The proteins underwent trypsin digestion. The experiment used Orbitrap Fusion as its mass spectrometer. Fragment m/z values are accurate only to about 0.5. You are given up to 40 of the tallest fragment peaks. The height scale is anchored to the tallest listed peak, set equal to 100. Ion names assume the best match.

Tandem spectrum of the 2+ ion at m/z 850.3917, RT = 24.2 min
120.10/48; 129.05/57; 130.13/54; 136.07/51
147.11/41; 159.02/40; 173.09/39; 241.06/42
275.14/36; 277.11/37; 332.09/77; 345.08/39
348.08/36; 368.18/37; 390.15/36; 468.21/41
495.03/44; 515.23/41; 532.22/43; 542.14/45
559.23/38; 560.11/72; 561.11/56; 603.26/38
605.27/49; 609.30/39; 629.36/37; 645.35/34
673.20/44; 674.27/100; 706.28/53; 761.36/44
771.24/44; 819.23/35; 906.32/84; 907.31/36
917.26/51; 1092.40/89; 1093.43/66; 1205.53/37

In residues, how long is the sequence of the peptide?
Its length is 14 residues.

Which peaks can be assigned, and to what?
| m/z | ion |
|---|---|
| 1092.40 | y9+ |
| 906.32 | y8+ |
| 332.09 | b3+ |
| 1093.43 | y9+ iso1 |
| 129.05 | y1-H2O+ |
| 706.28 | y6+ |
| 136.07 | imm Y |
| 605.27 | y5+ |
| 495.03 | b4+ |
| 147.11 | y1+ |
| 159.02 | imm W |
| 603.26 | y10++ |
| 1205.53 | y10+ |
| 390.15 | y3+ |
| 275.14 | y2+ |
| 907.31 | y8+ iso1 |
| 819.23 | y7+ |

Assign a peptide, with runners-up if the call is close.
1. GNC[Carbamidomethyl]YIWSLTSQDQK - very high, 99%

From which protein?
Protein LST8 homolog (Lst8, Q9W328, Drosophila melanogaster), residues 187 to 200.

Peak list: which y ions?
y1, y2, y3, y5, y6, y7, y8, y9 and y10.